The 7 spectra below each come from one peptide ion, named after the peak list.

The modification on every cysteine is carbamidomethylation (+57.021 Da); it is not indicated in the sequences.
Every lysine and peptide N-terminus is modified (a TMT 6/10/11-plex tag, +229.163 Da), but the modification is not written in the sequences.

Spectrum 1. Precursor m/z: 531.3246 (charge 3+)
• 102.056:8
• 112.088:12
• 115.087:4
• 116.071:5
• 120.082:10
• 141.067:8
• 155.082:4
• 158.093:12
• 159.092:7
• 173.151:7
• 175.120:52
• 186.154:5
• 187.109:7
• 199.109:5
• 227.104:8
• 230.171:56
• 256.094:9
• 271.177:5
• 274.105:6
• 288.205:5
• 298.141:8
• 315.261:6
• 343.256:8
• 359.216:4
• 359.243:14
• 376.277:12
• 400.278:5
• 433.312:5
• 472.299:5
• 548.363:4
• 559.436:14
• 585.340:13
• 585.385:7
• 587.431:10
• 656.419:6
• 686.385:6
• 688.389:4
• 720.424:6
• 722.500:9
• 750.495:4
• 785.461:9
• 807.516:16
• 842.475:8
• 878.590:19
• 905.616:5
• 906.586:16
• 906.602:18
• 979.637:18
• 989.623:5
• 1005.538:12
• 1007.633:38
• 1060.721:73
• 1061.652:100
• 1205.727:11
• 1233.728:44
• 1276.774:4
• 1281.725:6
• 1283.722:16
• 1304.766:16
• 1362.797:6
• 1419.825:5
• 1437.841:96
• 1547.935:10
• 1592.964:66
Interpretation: KYGVTPEALR, 99%
Modifications: only the fixed ones | Elemental formula: C67[13C]8H124N16[15N]2O19 | Precursor mass error: +1.3 ppm
Peak assignments:
• 102.056:8 "immonium E"
• 112.088:12 "immonium R-NH3"
• 115.087:4 "none"
• 116.071:5 "none"
• 120.082:10 "none"
• 141.067:8 "none"
• 155.082:4 "none"
• 158.093:12 "y1-NH3+"
• 159.092:7 "none"
• 173.151:7 "none"
• 175.120:52 "y1+"
• 186.154:5 "none"
• 187.109:7 "none"
• 199.109:5 "none"
• 227.104:8 "none"
• 230.171:56 "cleaved tag"
• 256.094:9 "none"
• 271.177:5 "y2-NH3+"
• 274.105:6 "none"
• 288.205:5 "y2+"
• 298.141:8 "internal PEA"
• 315.261:6 "none"
• 343.256:8 "none"
• 359.216:4 "none"
• 359.243:14 "y3+"
• 376.277:12 "none"
• 400.278:5 "none"
• 433.312:5 "none"
• 472.299:5 "none"
• 548.363:4 "none"
• 559.436:14 "a1+"
• 585.340:13 "y5+"
• 585.385:7 "none"
• 587.431:10 "b1+"
• 656.419:6 "none"
• 686.385:6 "y6+"
• 688.389:4 "none"
• 720.424:6 "none"
• 722.500:9 "a2+"
• 750.495:4 "b2+"
• 785.461:9 "y7+"
• 807.516:16 "b3+"
• 842.475:8 "y8+"
• 878.590:19 "a4+"
• 905.616:5 "none"
• 906.586:16 "b4+"
• 906.602:18 "none"
• 979.637:18 "a5+"
• 989.623:5 "b5-H2O+"
• 1005.538:12 "y9+"
• 1007.633:38 "b5+"
• 1060.721:73 "none"
• 1061.652:100 "none"
• 1205.727:11 "a7+"
• 1233.728:44 "b7+"
• 1276.774:4 "a8+"
• 1281.725:6 "none"
• 1283.722:16 "none"
• 1304.766:16 "b8+"
• 1362.797:6 "none"
• 1419.825:5 "none"
• 1437.841:96 "none"
• 1547.935:10 "none"
• 1592.964:66 "none"

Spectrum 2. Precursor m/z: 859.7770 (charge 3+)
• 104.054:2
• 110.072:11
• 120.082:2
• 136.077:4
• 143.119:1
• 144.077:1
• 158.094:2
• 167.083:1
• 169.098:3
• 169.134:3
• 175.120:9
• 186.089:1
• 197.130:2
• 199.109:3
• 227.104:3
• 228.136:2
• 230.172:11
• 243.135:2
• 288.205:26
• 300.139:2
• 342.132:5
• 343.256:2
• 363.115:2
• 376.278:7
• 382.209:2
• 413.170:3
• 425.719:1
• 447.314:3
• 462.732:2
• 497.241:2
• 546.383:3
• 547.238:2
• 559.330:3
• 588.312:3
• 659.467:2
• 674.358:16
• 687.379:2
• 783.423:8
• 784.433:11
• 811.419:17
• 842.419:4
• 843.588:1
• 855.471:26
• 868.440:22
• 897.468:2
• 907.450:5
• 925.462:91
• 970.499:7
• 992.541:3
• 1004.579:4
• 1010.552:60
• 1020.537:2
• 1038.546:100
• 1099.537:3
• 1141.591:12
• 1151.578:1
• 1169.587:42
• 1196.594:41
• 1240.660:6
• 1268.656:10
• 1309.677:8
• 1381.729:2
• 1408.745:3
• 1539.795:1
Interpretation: LSEDHGGLMVLPEDAPVGQDIR, 99%
Modifications: only the fixed ones | Elemental formula: C108[13C]4H182N29[15N]O37S | Precursor mass error: -0.6 ppm
Peak assignments:
• 104.054:2 "immonium M"
• 110.072:11 "immonium H"
• 120.082:2 "none"
• 136.077:4 "none"
• 143.119:1 "none"
• 144.077:1 "none"
• 158.094:2 "y1-NH3+"
• 167.083:1 "none"
• 169.098:3 "internal AP"
• 169.134:3 "internal PV-CO"
• 175.120:9 "y1+"
• 186.089:1 "internal GQ"
• 197.130:2 "internal PV"
• 199.109:3 "internal PE-CO"
• 227.104:3 "internal PE"
• 228.136:2 "internal GGL"
• 230.172:11 "cleaved tag"
• 243.135:2 "none"
• 288.205:26 "y2+"
• 300.139:2 "none"
• 342.132:5 "internal PED"
• 343.256:2 "b1+"
• 363.115:2 "none"
• 376.278:7 "none"
• 382.209:2 "internal PVGQ"
• 413.170:3 "internal PEDA"
• 425.719:1 "b6-H2O++"
• 447.314:3 "none"
• 462.732:2 "none"
• 497.241:2 "internal PVGQD"
• 546.383:3 "none"
• 547.238:2 "none"
• 559.330:3 "b3+"
• 588.312:3 "y5+"
• 659.467:2 "none"
• 674.358:16 "b4+"
• 687.379:2 "y6+"
• 783.423:8 "a5+"
• 784.433:11 "y7+"
• 811.419:17 "b5+"
• 842.419:4 "none"
• 843.588:1 "none"
• 855.471:26 "y8+"
• 868.440:22 "b6+"
• 897.468:2 "a7+"
• 907.450:5 "b7-H2O+"
• 925.462:91 "b7+"
• 970.499:7 "y9+"
• 992.541:3 "none"
• 1004.579:4 "none"
• 1010.552:60 "a8+"
• 1020.537:2 "b8-H2O+"
• 1038.546:100 "b8+"
• 1099.537:3 "y10+"
• 1141.591:12 "a9+"
• 1151.578:1 "b9-H2O+"
• 1169.587:42 "b9+"
• 1196.594:41 "y11+"
• 1240.660:6 "a10+"
• 1268.656:10 "b10+"
• 1309.677:8 "y12+"
• 1381.729:2 "b11+"
• 1408.745:3 "y13+"
• 1539.795:1 "y14+"

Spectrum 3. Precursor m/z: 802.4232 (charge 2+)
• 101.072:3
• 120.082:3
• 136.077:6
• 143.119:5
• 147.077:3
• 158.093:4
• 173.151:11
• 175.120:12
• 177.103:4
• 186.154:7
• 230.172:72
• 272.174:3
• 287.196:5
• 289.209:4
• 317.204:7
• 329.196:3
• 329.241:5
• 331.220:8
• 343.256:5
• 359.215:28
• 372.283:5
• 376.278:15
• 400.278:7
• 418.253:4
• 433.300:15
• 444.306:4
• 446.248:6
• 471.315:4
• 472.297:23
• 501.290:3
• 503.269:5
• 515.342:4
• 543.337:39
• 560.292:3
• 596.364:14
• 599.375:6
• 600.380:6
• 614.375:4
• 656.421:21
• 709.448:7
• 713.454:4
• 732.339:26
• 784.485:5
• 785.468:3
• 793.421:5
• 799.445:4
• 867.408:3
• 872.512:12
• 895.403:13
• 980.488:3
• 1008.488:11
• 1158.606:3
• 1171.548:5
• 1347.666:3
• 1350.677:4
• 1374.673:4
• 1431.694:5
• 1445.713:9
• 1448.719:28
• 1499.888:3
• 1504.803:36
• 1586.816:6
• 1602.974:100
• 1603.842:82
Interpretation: SENGDYLYGK, 99%
Modifications: only the fixed ones | Elemental formula: C66[13C]8H112N14[15N]2O23 | Precursor mass error: +1.4 ppm
Peak assignments:
• 101.072:3 "none"
• 120.082:3 "none"
• 136.077:6 "immonium Y"
• 143.119:5 "none"
• 147.077:3 "none"
• 158.093:4 "none"
• 173.151:11 "none"
• 175.120:12 "none"
• 177.103:4 "none"
• 186.154:7 "none"
• 230.172:72 "cleaved tag"
• 272.174:3 "none"
• 287.196:5 "none"
• 289.209:4 "a1+"
• 317.204:7 "b1+"
• 329.196:3 "none"
• 329.241:5 "none"
• 331.220:8 "none"
• 343.256:5 "none"
• 359.215:28 "none"
• 372.283:5 "none"
• 376.278:15 "y1+"
• 400.278:7 "none"
• 418.253:4 "a2+"
• 433.300:15 "y2+"
• 444.306:4 "none"
• 446.248:6 "b2+"
• 471.315:4 "none"
• 472.297:23 "none"
• 501.290:3 "none"
• 503.269:5 "none"
• 515.342:4 "none"
• 543.337:39 "none"
• 560.292:3 "b3+"
• 596.364:14 "y3+"
• 599.375:6 "none"
• 600.380:6 "none"
• 614.375:4 "none"
• 656.421:21 "none"
• 709.448:7 "y4+"
• 713.454:4 "none"
• 732.339:26 "b5+"
• 784.485:5 "none"
• 785.468:3 "none"
• 793.421:5 "p-H2O++"
• 799.445:4 "none"
• 867.408:3 "a6+"
• 872.512:12 "y5+"
• 895.403:13 "b6+"
• 980.488:3 "a7+"
• 1008.488:11 "b7+"
• 1158.606:3 "y8+"
• 1171.548:5 "b8+"
• 1347.666:3 "none"
• 1350.677:4 "none"
• 1374.673:4 "none"
• 1431.694:5 "none"
• 1445.713:9 "none"
• 1448.719:28 "none"
• 1499.888:3 "none"
• 1504.803:36 "none"
• 1586.816:6 "none"
• 1602.974:100 "none"
• 1603.842:82 "p+"

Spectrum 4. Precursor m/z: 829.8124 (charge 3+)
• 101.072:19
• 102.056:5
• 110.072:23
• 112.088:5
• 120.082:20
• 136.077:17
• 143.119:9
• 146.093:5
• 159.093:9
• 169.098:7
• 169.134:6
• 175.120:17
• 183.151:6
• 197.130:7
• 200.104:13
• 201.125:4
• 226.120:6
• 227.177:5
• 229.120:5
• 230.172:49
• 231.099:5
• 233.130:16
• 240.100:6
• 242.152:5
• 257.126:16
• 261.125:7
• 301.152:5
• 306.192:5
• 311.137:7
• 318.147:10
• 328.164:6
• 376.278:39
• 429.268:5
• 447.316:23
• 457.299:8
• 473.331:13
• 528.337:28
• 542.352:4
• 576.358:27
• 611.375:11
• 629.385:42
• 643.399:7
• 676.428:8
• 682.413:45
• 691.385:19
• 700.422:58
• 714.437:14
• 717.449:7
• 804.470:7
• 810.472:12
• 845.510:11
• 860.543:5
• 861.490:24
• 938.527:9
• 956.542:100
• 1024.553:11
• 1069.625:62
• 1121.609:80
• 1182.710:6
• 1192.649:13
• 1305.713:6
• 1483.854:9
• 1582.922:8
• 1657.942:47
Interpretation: NLATAQQLLLAPYGLDEAK, 99%
Modifications: only the fixed ones | Elemental formula: C107[13C]8H189N25[15N]2O33 | Precursor mass error: +0.1 ppm
Peak assignments:
• 101.072:19 "immonium Q"
• 102.056:5 "immonium E"
• 110.072:23 "none"
• 112.088:5 "none"
• 120.082:20 "none"
• 136.077:17 "immonium Y"
• 143.119:9 "none"
• 146.093:5 "none"
• 159.093:9 "none"
• 169.098:7 "internal AP"
• 169.134:6 "none"
• 175.120:17 "none"
• 183.151:6 "none"
• 197.130:7 "none"
• 200.104:13 "internal AQ"
• 201.125:4 "internal LD-CO"
• 226.120:6 "none"
• 227.177:5 "internal LL"
• 229.120:5 "internal LD"
• 230.172:49 "cleaved tag"
• 231.099:5 "none"
• 233.130:16 "internal PY-CO"
• 240.100:6 "none"
• 242.152:5 "internal QL"
• 257.126:16 "internal QQ"
• 261.125:7 "internal PY"
• 301.152:5 "internal TAQ"
• 306.192:5 "none"
• 311.137:7 "none"
• 318.147:10 "internal PYG"
• 328.164:6 "internal AQQ"
• 376.278:39 "y1+"
• 429.268:5 "none"
• 447.316:23 "y2+"
• 457.299:8 "b2+"
• 473.331:13 "none"
• 528.337:28 "b3+"
• 542.352:4 "none"
• 576.358:27 "y3+"
• 611.375:11 "b4-H2O+"
• 629.385:42 "b4+"
• 643.399:7 "none"
• 676.428:8 "none"
• 682.413:45 "b5-H2O+"
• 691.385:19 "y4+"
• 700.422:58 "b5+"
• 714.437:14 "none"
• 717.449:7 "none"
• 804.470:7 "y5+"
• 810.472:12 "b6-H2O+"
• 845.510:11 "none"
• 860.543:5 "none"
• 861.490:24 "y6+"
• 938.527:9 "b7-H2O+"
• 956.542:100 "b7+"
• 1024.553:11 "y7+"
• 1069.625:62 "b8+"
• 1121.609:80 "y8+"
• 1182.710:6 "b9+"
• 1192.649:13 "y9+"
• 1305.713:6 "none"
• 1483.854:9 "none"
• 1582.922:8 "none"
• 1657.942:47 "none"

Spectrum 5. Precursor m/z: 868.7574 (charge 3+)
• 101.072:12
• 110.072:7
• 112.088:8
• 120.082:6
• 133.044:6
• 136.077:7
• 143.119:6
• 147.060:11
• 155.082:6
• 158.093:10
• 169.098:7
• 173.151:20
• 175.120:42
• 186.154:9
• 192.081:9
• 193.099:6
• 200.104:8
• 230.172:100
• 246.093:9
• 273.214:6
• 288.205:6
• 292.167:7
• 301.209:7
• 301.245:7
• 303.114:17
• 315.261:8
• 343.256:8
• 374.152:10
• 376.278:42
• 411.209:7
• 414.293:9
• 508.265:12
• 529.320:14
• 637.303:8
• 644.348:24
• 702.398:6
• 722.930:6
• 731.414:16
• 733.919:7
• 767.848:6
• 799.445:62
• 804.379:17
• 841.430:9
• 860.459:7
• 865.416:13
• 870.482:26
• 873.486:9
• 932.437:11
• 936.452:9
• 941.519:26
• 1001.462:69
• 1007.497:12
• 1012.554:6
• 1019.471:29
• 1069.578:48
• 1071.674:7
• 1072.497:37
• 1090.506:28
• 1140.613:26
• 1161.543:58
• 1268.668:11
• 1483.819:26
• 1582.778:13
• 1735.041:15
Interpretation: LADECQTAAM[Oxidation]QAGAAAPTQAGGLR, 90%
Modifications: oxidation on M10 | Elemental formula: C103[13C]4H179N32[15N]O38S2 | Precursor mass error: -5.0 ppm
Peak assignments:
• 101.072:12 "immonium Q"
• 110.072:7 "none"
• 112.088:8 "immonium R-NH3"
• 120.082:6 "none"
• 133.044:6 "immonium C(cam)"
• 136.077:7 "none"
• 143.119:6 "none"
• 147.060:11 "none"
• 155.082:6 "none"
• 158.093:10 "y1-NH3+"
• 169.098:7 "none"
• 173.151:20 "none"
• 175.120:42 "y1+"
• 186.154:9 "none"
• 192.081:9 "none"
• 193.099:6 "none"
• 200.104:8 "internal AGA"
• 230.172:100 "cleaved tag"
• 246.093:9 "none"
• 273.214:6 "none"
• 288.205:6 "y2+"
• 292.167:7 "none"
• 301.209:7 "none"
• 301.245:7 "none"
• 303.114:17 "none"
• 315.261:8 "a1+"
• 343.256:8 "b1+"
• 374.152:10 "none"
• 376.278:42 "none"
• 411.209:7 "none"
• 414.293:9 "b2+"
• 508.265:12 "none"
• 529.320:14 "b3+"
• 637.303:8 "none"
• 644.348:24 "none"
• 702.398:6 "y7+"
• 722.930:6 "none"
• 731.414:16 "none"
• 733.919:7 "none"
• 767.848:6 "none"
• 799.445:62 "y8+"
• 804.379:17 "none"
• 841.430:9 "none"
• 860.459:7 "none"
• 865.416:13 "none"
• 870.482:26 "y9+"
• 873.486:9 "none"
• 932.437:11 "none"
• 936.452:9 "none"
• 941.519:26 "y10+"
• 1001.462:69 "none"
• 1007.497:12 "none"
• 1012.554:6 "y11+"
• 1019.471:29 "none"
• 1069.578:48 "y12+"
• 1071.674:7 "none"
• 1072.497:37 "none"
• 1090.506:28 "none"
• 1140.613:26 "y13+"
• 1161.543:58 "none"
• 1268.668:11 "y14+"
• 1483.819:26 "none"
• 1582.778:13 "none"
• 1735.041:15 "none"

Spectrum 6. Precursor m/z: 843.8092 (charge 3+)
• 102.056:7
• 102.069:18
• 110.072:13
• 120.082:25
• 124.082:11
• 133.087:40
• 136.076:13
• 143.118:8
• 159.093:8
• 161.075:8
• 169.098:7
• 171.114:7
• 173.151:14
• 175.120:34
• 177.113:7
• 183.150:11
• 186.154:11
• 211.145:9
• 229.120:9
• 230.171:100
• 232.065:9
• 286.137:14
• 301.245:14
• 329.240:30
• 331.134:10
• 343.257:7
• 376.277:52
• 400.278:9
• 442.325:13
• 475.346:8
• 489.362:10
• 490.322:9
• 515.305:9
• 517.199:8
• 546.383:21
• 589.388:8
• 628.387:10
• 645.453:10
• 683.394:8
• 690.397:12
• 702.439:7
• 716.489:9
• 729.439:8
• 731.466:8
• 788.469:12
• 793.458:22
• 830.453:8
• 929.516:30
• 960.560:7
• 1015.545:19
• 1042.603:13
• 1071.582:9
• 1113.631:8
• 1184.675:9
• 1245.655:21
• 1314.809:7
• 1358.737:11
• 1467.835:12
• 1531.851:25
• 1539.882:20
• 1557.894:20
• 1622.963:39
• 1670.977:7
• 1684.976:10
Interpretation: VADPAFNAAETIALAAQAAQK, 90%
Modifications: only the fixed ones | Elemental formula: C107[13C]8H187N27[15N]2O34 | Precursor mass error: +2.1 ppm
Peak assignments:
• 102.056:7 "immonium E"
• 102.069:18 "none"
• 110.072:13 "none"
• 120.082:25 "immonium F"
• 124.082:11 "none"
• 133.087:40 "none"
• 136.076:13 "none"
• 143.118:8 "none"
• 159.093:8 "none"
• 161.075:8 "none"
• 169.098:7 "none"
• 171.114:7 "none"
• 173.151:14 "none"
• 175.120:34 "none"
• 177.113:7 "none"
• 183.150:11 "none"
• 186.154:11 "none"
• 211.145:9 "none"
• 229.120:9 "none"
• 230.171:100 "cleaved tag"
• 232.065:9 "none"
• 286.137:14 "none"
• 301.245:14 "a1+"
• 329.240:30 "b1+"
• 331.134:10 "none"
• 343.257:7 "none"
• 376.277:52 "y1+"
• 400.278:9 "b2+"
• 442.325:13 "none"
• 475.346:8 "none"
• 489.362:10 "none"
• 490.322:9 "none"
• 515.305:9 "b3+"
• 517.199:8 "none"
• 546.383:21 "none"
• 589.388:8 "none"
• 628.387:10 "none"
• 645.453:10 "none"
• 683.394:8 "b5+"
• 690.397:12 "none"
• 702.439:7 "none"
• 716.489:9 "none"
• 729.439:8 "none"
• 731.466:8 "none"
• 788.469:12 "none"
• 793.458:22 "y14++"
• 830.453:8 "none"
• 929.516:30 "none"
• 960.560:7 "none"
• 1015.545:19 "b8+"
• 1042.603:13 "none"
• 1071.582:9 "none"
• 1113.631:8 "none"
• 1184.675:9 "none"
• 1245.655:21 "none"
• 1314.809:7 "y11+"
• 1358.737:11 "none"
• 1467.835:12 "none"
• 1531.851:25 "none"
• 1539.882:20 "none"
• 1557.894:20 "none"
• 1622.963:39 "none"
• 1670.977:7 "none"
• 1684.976:10 "none"

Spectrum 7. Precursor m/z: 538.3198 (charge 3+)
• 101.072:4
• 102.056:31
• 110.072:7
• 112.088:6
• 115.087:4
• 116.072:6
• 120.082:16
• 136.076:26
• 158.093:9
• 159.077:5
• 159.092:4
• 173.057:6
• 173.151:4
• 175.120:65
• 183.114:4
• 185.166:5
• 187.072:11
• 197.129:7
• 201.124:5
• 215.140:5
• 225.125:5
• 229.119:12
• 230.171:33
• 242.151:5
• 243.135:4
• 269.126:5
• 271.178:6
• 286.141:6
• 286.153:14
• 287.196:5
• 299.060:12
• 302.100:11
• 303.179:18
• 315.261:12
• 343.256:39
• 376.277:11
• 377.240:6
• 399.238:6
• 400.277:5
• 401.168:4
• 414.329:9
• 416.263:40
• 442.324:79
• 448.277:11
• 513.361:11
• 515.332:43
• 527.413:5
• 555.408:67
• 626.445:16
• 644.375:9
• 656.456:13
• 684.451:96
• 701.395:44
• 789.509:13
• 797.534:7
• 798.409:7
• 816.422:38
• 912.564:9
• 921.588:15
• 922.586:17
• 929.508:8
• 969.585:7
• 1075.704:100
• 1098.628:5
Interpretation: LVLELDGEVIQR, 99%
Modifications: only the fixed ones | Elemental formula: C69[13C]4H126N17[15N]O22 | Precursor mass error: -1.4 ppm
Peak assignments:
• 101.072:4 "immonium Q"
• 102.056:31 "immonium E"
• 110.072:7 "none"
• 112.088:6 "immonium R-NH3"
• 115.087:4 "none"
• 116.072:6 "none"
• 120.082:16 "none"
• 136.076:26 "none"
• 158.093:9 "y1-NH3+"
• 159.077:5 "internal GE-CO"
• 159.092:4 "none"
• 173.057:6 "internal DG"
• 173.151:4 "none"
• 175.120:65 "y1+"
• 183.114:4 "none"
• 185.166:5 "none"
• 187.072:11 "internal GE"
• 197.129:7 "none"
• 201.124:5 "internal LD-CO"
• 215.140:5 "internal LE-CO"
• 225.125:5 "internal LE-H2O"
• 229.119:12 "internal LD"
• 230.171:33 "cleaved tag"
• 242.151:5 "internal IQ"
• 243.135:4 "internal LE"
• 269.126:5 "none"
• 271.178:6 "none"
• 286.141:6 "internal LDG"
• 286.153:14 "y2-NH3+"
• 287.196:5 "none"
• 299.060:12 "none"
• 302.100:11 "internal DGE"
• 303.179:18 "y2+"
• 315.261:12 "a1+"
• 343.256:39 "b1+"
• 376.277:11 "none"
• 377.240:6 "none"
• 399.238:6 "y3-NH3+"
• 400.277:5 "none"
• 401.168:4 "internal DGEV"
• 414.329:9 "a2+"
• 416.263:40 "y3+"
• 442.324:79 "b2+"
• 448.277:11 "none"
• 513.361:11 "none"
• 515.332:43 "y4+"
• 527.413:5 "a3+"
• 555.408:67 "b3+"
• 626.445:16 "none"
• 644.375:9 "y5+"
• 656.456:13 "a4+"
• 684.451:96 "b4+"
• 701.395:44 "y6+"
• 789.509:13 "none"
• 797.534:7 "b5+"
• 798.409:7 "y7-H2O+"
• 816.422:38 "y7+"
• 912.564:9 "b6+"
• 921.588:15 "none"
• 922.586:17 "none"
• 929.508:8 "y8+"
• 969.585:7 "b7+"
• 1075.704:100 "none"
• 1098.628:5 "b8+"

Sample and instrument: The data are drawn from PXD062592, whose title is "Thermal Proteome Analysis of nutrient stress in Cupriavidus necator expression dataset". Sample from Cupriavidus necator H16. Cleavage enzyme: trypsin. Data were collected on Q Exactive. Fragment m/z values are singly charged equivalents where a charge could be assigned, and as recorded otherwise.